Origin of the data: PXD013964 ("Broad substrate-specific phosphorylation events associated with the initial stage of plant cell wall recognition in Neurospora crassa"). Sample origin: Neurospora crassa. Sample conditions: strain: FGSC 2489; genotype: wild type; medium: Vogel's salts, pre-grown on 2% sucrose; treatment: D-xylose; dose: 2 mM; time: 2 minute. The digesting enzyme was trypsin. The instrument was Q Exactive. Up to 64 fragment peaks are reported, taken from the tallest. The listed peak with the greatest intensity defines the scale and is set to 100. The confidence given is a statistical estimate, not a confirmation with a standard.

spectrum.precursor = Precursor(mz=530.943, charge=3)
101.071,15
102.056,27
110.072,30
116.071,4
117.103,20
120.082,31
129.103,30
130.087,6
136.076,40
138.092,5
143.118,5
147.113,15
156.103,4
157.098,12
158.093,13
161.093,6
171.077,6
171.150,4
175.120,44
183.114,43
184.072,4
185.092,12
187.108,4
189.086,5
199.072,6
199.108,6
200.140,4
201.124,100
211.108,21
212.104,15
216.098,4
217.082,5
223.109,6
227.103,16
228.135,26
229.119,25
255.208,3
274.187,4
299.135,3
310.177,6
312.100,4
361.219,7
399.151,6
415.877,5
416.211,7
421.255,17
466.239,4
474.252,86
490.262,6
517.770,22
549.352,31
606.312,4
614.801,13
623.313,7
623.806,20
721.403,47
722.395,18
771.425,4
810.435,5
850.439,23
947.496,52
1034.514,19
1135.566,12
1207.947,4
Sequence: EVVQTSPEGDKFVR
Assignment confidence: 99%
Modified residues: none
Chemical formula: C69H111N19O24
Monoisotopic mass: 1589.8049 Da
Cleavages seen: 10 of 13
Protein match: LSM complex subunit LSM4 (LSM4, Q7S9L9)
Residues: 42-55
Species: Neurospora crassa
Residues whose order the peaks leave open: E1-V2, V3-Q4, G9-D10
Fragment annotation: 101.071 -> immonium Q, 102.056 -> a1+, 120.082 -> immonium F, 157.098 -> int(SP-CO), 158.093 -> y1-NH3+, 161.093 -> int(TS-CO), 171.077 -> int(TS-H2O), 175.120 -> y1+, 185.092 -> int(SP), 189.086 -> int(TS), 199.108 -> int(PE-CO), 200.140 -> int(VQ-CO), 201.124 -> a2+, 211.108 -> b2-H2O+, 227.103 -> int(PE), 228.135 -> int(VQ), 229.119 -> b2+, 274.187 -> y2+, 310.177 -> b3-H2O+, 399.151 -> int(PEGD), 421.255 -> y3+, 474.252 -> y8++, 517.770 -> y9++, 549.352 -> y4+, 623.313 -> y11-H2O++, 623.806 -> y11-NH3++, 721.403 -> y6+, 722.395 -> y13-H2O++, 850.439 -> y7+, 947.496 -> y8+, 1034.514 -> y9+, 1135.566 -> y10+